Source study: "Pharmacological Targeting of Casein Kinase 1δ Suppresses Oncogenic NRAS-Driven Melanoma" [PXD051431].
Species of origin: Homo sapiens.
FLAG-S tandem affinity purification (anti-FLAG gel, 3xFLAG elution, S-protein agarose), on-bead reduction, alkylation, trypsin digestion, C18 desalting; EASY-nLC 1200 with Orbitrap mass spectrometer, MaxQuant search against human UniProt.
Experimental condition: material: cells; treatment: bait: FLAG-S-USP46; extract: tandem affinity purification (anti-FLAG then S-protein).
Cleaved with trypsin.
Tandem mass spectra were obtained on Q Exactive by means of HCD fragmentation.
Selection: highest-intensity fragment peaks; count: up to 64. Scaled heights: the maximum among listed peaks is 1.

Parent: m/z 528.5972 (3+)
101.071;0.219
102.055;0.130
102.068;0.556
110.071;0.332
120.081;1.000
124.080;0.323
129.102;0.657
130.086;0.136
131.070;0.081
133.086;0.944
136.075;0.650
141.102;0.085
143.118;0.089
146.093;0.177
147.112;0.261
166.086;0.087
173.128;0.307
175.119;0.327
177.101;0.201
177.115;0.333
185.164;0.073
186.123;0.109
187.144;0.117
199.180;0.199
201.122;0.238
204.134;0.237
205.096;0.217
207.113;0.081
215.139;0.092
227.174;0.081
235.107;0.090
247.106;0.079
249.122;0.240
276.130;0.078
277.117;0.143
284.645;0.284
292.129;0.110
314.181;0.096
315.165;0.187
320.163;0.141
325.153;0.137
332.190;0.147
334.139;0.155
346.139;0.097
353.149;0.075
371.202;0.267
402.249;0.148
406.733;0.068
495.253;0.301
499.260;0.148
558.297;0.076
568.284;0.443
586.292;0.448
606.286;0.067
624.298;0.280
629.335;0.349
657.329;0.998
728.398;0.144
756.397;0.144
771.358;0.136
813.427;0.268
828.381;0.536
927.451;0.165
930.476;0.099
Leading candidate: RVDQSAVGFEYQGK (0.99)
Mods: none | Formula: C69H106N20O23 | Explained intensity: 65% | Taxon: Homo sapiens | Measured neutral mass: 1582.770 Da | Order not fixed by the main ion series: R1-D3
Peak annotations: imm Q at 101.071; imm E at 102.055; b2-NH3 2+ at 120.081; y1-H2O at 129.102; y1-NH3 at 130.086; imm Y at 136.075; y1 at 147.112; b3-H2O 2+ at 177.101; y2-H2O at 186.123; y2 at 204.134; internal GF at 205.096; internal FE-CO at 249.122; internal FE at 277.117; b5-H2O 2+ at 284.645; internal YQ at 292.129; y3-H2O at 314.181; y3-NH3 at 315.165; b6-H2O 2+ at 320.163; y3 at 332.190; internal GFE at 334.139; b3 at 371.202; y4 at 495.253; b4 at 499.260; a5 at 558.297; b5-H2O at 568.284; b5 at 586.292; y5-H2O at 606.286; y5 at 624.298; a6 at 629.335; b6 at 657.329; a7 at 728.398; b7 at 756.397; y6 at 771.358; b8 at 813.427; y7 at 828.381; y8 at 927.451